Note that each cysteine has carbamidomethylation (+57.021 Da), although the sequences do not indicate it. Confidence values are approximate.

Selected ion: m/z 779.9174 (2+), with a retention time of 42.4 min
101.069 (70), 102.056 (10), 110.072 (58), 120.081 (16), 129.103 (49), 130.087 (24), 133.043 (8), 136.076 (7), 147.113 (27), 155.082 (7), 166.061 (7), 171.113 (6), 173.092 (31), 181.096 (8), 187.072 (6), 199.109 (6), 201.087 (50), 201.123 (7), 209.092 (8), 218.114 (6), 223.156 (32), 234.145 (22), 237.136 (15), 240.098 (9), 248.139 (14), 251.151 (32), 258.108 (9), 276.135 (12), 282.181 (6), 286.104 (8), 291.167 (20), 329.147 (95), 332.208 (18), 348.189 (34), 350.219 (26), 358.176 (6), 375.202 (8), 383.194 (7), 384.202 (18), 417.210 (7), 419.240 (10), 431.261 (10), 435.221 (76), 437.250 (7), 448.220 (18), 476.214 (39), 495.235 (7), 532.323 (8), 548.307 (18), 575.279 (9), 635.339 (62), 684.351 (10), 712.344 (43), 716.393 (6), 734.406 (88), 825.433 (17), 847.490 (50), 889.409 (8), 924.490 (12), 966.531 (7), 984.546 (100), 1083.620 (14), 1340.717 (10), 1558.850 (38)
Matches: {"AEQFVHIVSISGGSK": "almost certain"}
Formula: C69H111N19O22; Monoisotopic mass: 1557.8151 Da; Intensity explained: 81%; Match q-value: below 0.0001; Protein match: Cytosol non-specific dipeptidase (HMPREF9195_00954, A0AA87TF44); Measured neutral mass: 1557.820 Da
Matched peaks:
* 984.546 = y10
* 329.147 = b3
* 734.406 = y8
* 435.221 = y5
* 635.339 = y7
* 110.072 = imm H
* 847.490 = y9
* 201.087 = b2
* 129.103 = y1-H2O
* 712.344 = b6
* 476.214 = b4
* 348.189 = y4
* 251.151 = int(HI)
* 223.156 = int(HI-CO)
* 173.092 = a2
* 147.113 = y1
* 350.219 = int(VHI)
* 130.087 = y1-NH3
* 234.145 = y2
* 291.167 = y3
* 384.202 = int(FVH)
* 548.307 = y6
* 448.220 = a4
* 825.433 = b7
* 120.081 = imm F
* 237.136 = int(VH)
* 248.139 = int(QF-CO)
* 1083.620 = y11
* 924.490 = b8
* 276.135 = int(QF)
* 102.056 = imm E
* 684.351 = a6
* 258.108 = int(EQ)
* 575.279 = b5
* 240.098 = int(EQ-H2O)
* 375.202 = int(QFV)
* 966.531 = y10-H2O
* 201.123 = int(SI)
* 417.210 = y5-H2O
* 437.250 = int(HIVS)
* 716.393 = y8-H2O

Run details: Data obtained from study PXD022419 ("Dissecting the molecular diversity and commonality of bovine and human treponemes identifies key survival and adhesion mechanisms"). Conditions of this sample: material: cell pellet. Enzyme used for proteolysis: trypsin. The measurements were made on Q Exactive.